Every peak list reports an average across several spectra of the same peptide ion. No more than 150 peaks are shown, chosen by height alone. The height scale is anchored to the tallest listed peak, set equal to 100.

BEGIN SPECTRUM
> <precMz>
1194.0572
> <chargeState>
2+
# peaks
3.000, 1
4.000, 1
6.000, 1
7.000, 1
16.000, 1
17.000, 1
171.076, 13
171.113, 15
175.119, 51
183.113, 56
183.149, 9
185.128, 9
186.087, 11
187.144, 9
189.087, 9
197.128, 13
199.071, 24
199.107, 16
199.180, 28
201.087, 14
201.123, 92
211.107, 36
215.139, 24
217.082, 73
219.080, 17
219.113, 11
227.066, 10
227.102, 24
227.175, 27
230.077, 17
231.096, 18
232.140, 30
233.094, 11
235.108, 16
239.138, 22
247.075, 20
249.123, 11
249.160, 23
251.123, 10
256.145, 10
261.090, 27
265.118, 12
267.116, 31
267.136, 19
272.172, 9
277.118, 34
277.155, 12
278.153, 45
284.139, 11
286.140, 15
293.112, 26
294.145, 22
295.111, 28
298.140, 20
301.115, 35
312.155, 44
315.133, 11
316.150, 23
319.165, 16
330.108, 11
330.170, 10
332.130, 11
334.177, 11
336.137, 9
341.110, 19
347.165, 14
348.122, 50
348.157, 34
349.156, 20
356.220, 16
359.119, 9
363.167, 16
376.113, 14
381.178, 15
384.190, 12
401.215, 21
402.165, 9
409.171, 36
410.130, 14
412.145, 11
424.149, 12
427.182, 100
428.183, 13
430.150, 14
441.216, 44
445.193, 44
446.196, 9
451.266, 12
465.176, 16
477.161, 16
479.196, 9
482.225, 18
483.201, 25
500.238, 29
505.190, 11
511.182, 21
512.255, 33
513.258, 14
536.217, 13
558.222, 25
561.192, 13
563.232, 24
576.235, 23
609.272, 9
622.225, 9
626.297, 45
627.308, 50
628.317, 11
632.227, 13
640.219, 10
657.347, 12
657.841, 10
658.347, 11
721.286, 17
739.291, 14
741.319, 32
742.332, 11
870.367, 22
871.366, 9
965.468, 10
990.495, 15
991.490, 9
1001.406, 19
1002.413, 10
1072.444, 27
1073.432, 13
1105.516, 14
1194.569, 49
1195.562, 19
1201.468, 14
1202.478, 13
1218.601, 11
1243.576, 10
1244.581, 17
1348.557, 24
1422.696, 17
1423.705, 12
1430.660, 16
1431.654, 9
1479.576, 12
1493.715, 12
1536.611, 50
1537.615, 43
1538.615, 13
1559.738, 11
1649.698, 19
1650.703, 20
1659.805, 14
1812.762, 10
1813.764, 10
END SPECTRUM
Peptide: TELDEQIESVFMGVNEDIYR (prob. 0.60)
Labelled peaks: 175.12 y1, 231.10 b2, 1422.70 b12, 451.27 y3, 1423.71 b12 M+1, 1243.58 y10, 965.47 y8

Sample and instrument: The material is from Escherichia coli. Which fragmentation method? HCD.